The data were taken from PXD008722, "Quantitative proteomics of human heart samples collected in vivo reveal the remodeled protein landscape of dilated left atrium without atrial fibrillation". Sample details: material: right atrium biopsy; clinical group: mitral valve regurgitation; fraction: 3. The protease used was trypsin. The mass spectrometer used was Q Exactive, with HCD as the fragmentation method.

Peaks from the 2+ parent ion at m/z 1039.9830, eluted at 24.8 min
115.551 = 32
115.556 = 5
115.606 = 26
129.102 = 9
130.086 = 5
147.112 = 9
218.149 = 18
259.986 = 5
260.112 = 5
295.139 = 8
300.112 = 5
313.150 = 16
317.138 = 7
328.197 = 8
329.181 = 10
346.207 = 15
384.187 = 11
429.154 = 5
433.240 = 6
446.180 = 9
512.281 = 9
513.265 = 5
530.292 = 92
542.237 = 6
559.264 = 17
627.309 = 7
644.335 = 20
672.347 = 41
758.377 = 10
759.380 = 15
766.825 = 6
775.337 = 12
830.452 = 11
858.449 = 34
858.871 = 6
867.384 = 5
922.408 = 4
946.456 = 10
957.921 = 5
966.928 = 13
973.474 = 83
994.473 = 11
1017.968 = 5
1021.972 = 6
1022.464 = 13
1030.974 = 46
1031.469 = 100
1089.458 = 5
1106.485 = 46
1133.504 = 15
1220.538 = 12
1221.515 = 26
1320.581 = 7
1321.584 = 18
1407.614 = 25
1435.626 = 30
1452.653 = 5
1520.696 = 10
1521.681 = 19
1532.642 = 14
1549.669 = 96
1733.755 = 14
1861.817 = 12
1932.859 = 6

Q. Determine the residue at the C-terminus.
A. It is lysine (K).

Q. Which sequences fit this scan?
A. C(+57.02)REILSVDC(+57.02)STNNPSQAK
Probability: 99%

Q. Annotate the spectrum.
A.
y1+ +K	147.112
y2+ +A	218.149
y3+ +Q	346.207
y4+ +S	433.240
y5+ +P	530.292
y6+ +N	644.335
y7+ +N	758.377
y9+ +ST	946.456
y10+ +C(+57.02)	1106.485
y11+ +D	1221.515
y12+ +V	1320.581
y13+ +S	1407.614
y14+ +L	1520.696
b2+ +C(+57.02)R	317.138
b3+ +E	446.180
b4+ +I	559.264
b5+ +L	672.347
b6+ +S	759.380
b7+ +V	858.449
b8+ +D	973.474
b9+ +C(+57.02)	1133.504
b10+ +S	1220.538
b11+ +T	1321.584
b12+ +N	1435.626
b13+ +N	1549.669
b13++	775.337
b15+ +PS	1733.755
b15++	867.384
b16+ +Q	1861.817
b17+ +A	1932.859
b17++	966.928
y1-H2O+	129.102
y1-NH3+	130.086
y3-H2O+	328.197
y3-NH3+	329.181
y5-H2O+	512.281
y5-NH3+	513.265
y6-NH3+	627.309
y10-NH3+	1089.458
b2-NH3+	300.112
b3-NH3+	429.154
b4-NH3+	542.237
b13-NH3+	1532.642
b13-NH3++	766.825
b15-NH3++	858.871
b16-H2O++	922.408
b17-H2O++	957.921
a7+	830.452
a13+	1521.681
precursor-H2O++	1030.974
precursor-NH3++	1031.469
int(PSQ-H2O)	295.139
int(PSQ)	313.150
int(PSQA)	384.187

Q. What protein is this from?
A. Clusterin (CLU, P10909), residues 305 to 322.

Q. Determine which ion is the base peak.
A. Peak m/z 1031.469 -> precursor-NH3++: the whole peptide after loss of ammonia.

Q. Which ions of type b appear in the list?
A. b2, b3, b4, b5, b6, b7, b8, b9, b10, b11, b12, b13, b15, b16 and b17.